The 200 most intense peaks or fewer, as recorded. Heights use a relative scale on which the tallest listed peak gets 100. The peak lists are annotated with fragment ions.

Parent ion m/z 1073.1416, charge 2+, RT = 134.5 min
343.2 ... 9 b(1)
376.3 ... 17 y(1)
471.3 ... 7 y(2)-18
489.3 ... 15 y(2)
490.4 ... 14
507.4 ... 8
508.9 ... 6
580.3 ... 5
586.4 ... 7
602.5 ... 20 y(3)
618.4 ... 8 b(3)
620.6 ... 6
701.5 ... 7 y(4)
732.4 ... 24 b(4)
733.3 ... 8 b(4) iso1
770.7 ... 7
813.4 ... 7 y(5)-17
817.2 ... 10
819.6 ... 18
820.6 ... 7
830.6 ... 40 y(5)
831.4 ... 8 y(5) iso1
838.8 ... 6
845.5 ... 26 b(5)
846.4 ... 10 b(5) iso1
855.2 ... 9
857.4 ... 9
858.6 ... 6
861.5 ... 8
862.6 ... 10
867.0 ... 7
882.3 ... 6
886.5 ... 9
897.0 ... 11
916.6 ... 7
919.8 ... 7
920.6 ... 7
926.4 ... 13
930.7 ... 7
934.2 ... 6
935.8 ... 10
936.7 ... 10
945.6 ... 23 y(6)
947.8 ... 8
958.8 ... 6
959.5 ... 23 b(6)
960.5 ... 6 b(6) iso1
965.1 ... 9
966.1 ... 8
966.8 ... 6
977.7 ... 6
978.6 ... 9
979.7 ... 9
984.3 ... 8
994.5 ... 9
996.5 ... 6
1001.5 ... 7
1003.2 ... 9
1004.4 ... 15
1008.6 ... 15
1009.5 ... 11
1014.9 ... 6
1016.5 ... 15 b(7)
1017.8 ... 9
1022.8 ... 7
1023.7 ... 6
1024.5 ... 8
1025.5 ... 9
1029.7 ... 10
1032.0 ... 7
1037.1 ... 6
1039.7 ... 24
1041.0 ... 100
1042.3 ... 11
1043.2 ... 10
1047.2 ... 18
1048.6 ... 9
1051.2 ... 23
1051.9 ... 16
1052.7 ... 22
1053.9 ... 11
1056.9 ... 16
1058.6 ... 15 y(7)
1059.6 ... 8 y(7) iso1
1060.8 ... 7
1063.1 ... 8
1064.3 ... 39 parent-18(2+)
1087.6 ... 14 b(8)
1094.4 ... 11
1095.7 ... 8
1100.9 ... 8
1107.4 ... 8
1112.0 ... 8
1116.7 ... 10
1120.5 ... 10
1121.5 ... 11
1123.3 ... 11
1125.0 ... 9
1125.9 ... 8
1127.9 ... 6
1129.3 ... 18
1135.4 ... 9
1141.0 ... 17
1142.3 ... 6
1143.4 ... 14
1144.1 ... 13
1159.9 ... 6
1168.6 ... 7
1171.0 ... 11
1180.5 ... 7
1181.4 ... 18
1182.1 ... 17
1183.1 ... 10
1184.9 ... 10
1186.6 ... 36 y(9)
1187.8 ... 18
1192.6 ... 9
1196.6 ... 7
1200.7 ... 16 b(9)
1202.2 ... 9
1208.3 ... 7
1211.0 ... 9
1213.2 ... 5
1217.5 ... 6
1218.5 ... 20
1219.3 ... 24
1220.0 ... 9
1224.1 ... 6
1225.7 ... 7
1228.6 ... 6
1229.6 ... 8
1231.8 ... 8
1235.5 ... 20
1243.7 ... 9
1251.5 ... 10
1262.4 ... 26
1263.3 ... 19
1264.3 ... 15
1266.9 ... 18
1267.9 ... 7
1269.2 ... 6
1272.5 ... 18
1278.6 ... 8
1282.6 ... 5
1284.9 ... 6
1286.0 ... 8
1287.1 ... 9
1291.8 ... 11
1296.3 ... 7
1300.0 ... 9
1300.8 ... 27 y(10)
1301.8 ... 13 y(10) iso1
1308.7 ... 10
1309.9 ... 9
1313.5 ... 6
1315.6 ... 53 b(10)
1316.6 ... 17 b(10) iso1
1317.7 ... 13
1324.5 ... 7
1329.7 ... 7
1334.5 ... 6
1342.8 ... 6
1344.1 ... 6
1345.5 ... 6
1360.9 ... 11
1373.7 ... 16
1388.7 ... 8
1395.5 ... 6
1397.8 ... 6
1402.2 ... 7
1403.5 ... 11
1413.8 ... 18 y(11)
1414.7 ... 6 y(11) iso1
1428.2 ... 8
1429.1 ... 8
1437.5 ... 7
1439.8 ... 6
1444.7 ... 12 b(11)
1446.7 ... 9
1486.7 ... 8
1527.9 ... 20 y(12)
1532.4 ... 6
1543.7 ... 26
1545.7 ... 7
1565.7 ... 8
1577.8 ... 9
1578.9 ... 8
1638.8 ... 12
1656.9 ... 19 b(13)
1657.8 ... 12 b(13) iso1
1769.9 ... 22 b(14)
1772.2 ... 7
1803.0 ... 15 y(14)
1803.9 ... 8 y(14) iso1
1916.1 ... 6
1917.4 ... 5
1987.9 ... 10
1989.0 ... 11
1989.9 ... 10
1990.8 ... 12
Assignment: (tmt)-IFQNLNGALDEVILK(tmt) (prob. 99%)
Formula: C93[13C]8H167N21[15N]2O27 | Precursor error: +3.5 ppm | Explained intensity: 28% | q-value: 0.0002 | From protein: Multifunctional procollagen lysine hydroxylase and glycosyltransferase LH3 (Plod3, Q9R0E1) | Residues: 221-235

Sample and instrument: In terms of species, the sample is from Mus musculus. The proteins were cleaved with trypsin. Spectra were recorded on LTQ Orbitrap Velos using CID fragmentation. Expect fragment mass errors of up to 0.5 m/z.